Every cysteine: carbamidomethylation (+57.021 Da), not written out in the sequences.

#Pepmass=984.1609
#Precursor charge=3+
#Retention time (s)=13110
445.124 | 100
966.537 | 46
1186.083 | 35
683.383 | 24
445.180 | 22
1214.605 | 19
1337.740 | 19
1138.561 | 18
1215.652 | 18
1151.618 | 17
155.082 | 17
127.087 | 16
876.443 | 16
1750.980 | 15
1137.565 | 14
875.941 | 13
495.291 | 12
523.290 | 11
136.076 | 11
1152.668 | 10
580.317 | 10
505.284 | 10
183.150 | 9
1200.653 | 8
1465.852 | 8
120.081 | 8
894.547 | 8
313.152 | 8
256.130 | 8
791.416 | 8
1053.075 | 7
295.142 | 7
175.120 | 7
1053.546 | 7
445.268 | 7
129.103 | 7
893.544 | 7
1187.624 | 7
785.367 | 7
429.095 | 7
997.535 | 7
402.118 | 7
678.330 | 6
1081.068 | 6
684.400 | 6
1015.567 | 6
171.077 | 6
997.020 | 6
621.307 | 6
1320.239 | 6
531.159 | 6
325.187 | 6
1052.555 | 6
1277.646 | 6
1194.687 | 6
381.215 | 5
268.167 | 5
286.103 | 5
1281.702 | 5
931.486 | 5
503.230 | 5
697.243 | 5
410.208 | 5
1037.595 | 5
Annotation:
175.120 y1
683.383 y7
966.537 y10
1037.595 y11
1151.618 y13
875.941 y19^2+
1137.565 y25^2+
1186.083 y26^2+
1214.605 y27^2+
155.082 b2
256.130 b3
313.152 b4
410.208 b5
523.290 b6
580.317 b7
295.142 b4-H2O
505.284 b6-H2O
997.535 b12-H2O
127.087 a2
495.291 a6
268.167 internal GPI
286.103 internal P[+15.9949]GD
325.187 internal GPIG
381.215 internal IGPP[+15.9949]
876.443 y19^2+ 13C
Ranked matches:
1) GPTGPIGPP[+15.9949]GPAGQP[+15.9949]GDKGEGGAP[+15.9949]GLP[+15.9949]GIAGPR	very weak
Observed mass: 2949.461 Da

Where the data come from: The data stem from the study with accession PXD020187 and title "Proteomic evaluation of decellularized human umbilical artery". This one is from Homo sapiens. Sample conditions: material: umbilical artery; treatment: decellularized (CHAPS then SDS detergent). Digest: trypsin. The instrument was LTQ, and the fragmentation method was HCD.